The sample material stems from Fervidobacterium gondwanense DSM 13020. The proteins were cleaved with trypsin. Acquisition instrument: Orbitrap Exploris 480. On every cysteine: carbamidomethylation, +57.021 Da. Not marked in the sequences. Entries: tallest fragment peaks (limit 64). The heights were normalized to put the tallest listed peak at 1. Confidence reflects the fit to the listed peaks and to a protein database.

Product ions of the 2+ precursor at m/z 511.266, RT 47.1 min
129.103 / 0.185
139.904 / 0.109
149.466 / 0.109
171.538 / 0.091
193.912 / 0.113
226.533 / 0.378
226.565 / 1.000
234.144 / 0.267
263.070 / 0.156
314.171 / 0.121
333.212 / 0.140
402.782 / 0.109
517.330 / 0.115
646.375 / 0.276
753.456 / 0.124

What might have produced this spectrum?
M[Oxidation]DIEALVSK
Assignment confidence: confident, 99%

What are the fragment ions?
{"y2+": 234.144, "y3+": 333.212, "y5+": 517.330, "y6+": 646.375, "b2+": 263.070, "y1-H2O+": 129.103, "int. IEA": 314.171}

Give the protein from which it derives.
Beta-glucosidase (SAMN02745226_00449, A0A1M7S474), residues 1 to 9.

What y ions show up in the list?
y2, y3, y5 and y6.